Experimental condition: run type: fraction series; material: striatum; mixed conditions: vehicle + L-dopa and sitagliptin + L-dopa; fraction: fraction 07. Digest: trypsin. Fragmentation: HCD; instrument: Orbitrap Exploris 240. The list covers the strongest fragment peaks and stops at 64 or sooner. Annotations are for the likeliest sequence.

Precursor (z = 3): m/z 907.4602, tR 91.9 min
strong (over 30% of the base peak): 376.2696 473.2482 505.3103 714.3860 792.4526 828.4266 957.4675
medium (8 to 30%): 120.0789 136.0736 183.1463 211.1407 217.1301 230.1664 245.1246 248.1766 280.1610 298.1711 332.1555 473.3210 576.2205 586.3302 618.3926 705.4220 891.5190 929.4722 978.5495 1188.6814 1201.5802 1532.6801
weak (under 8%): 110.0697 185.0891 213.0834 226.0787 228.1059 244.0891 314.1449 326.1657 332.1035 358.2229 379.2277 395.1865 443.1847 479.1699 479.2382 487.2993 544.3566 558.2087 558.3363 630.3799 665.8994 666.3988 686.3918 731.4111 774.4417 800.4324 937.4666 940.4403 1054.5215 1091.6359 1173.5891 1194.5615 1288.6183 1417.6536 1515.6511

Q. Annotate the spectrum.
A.
  120.0789 imm(F)
  183.1463 PL-CO internal
  185.0891 DP-CO internal
  211.1407 PL internal
  213.0834 DP internal
  217.1301 PF-CO internal
  226.0787 NE-H2O internal
  230.1664 cleaved tag
  244.0891 NE internal
  245.1246 PF internal
  280.1610 PLS-H2O internal
  298.1711 PLS internal
  314.1449 PFS-H2O internal
  326.1657 DPL internal
  332.1035 SED internal
  332.1555 PFS internal
  358.2229 b1
  376.2696 y1
  473.2482 b2
  479.1699 FSED internal
  487.2993 y2-H2O
  505.3103 y2
  558.3363 a3
  576.2205 PFSED internal
  586.3302 b3
  618.3926 y3
  686.3918 a4
  705.4220 y4
  714.3860 b4
  774.4417 y5-H2O
  792.4526 y5
  800.4324 a5
  828.4266 b5
  891.5190 y6
  929.4722 a6
  940.4403 b6-NH3
  957.4675 b6
  978.5495 y7
  1054.5215 b7
  1091.6359 y8
  1173.5891 a8
  1188.6814 y9
  1201.5802 b8
  1288.6183 b9
  1417.6536 b10
  1515.6511 b11-NH3
  1532.6801 b11

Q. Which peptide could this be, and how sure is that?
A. (tmt)-QDLQNEPFSEDPLSVSSLEK(tmt)
Certainty: 0.99

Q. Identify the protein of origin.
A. Serine/threonine-protein kinase LMTK2 (Lmtk2, Q3TYD6), residues 892 to 911.

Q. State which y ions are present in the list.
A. y1, y2, y3, y4, y5, y6, y7, y8 and y9.

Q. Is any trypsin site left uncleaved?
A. There are none.

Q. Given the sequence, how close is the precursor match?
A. The error is -13.6 ppm relative to the theoretical m/z of 907.4725.